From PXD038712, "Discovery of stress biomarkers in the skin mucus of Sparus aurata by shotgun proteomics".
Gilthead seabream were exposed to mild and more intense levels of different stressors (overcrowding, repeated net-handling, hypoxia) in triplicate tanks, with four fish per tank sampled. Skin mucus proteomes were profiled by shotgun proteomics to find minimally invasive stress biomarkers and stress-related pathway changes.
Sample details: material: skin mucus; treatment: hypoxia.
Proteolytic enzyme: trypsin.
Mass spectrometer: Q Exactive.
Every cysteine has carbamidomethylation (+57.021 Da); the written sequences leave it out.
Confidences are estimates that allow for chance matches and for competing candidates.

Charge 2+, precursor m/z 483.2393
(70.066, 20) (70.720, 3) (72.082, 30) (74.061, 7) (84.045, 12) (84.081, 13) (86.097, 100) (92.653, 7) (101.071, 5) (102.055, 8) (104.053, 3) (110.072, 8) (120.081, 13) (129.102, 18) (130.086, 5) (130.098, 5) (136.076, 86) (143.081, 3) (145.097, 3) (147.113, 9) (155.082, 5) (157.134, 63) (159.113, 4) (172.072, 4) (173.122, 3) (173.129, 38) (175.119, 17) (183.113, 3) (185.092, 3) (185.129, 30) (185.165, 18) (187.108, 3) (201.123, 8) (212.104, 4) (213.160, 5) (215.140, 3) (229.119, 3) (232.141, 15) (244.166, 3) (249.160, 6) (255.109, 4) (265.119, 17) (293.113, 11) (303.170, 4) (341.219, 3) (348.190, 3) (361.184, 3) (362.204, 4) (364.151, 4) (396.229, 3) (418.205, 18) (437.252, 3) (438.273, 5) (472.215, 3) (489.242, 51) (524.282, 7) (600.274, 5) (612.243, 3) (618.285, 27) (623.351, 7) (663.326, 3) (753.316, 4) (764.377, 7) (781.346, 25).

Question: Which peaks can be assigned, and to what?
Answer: 175.12 y1, 232.14 y2, 361.18 y3, 418.21 y4, 489.24 y5, 618.29 y6, 781.35 y7, 185.13 b2, 348.19 b3, 472.22 y5-NH3, 600.27 y6-H2O, 157.13 a2, 265.12 internal-YE-CO, 293.11 internal-YE, 364.15 internal-YEA, 84.05 immonium E-H2O, 86.10 immonium L/I, 102.06 immonium E, 136.08 immonium Y

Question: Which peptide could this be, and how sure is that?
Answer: ALYEAGEGR
Certainty: 99%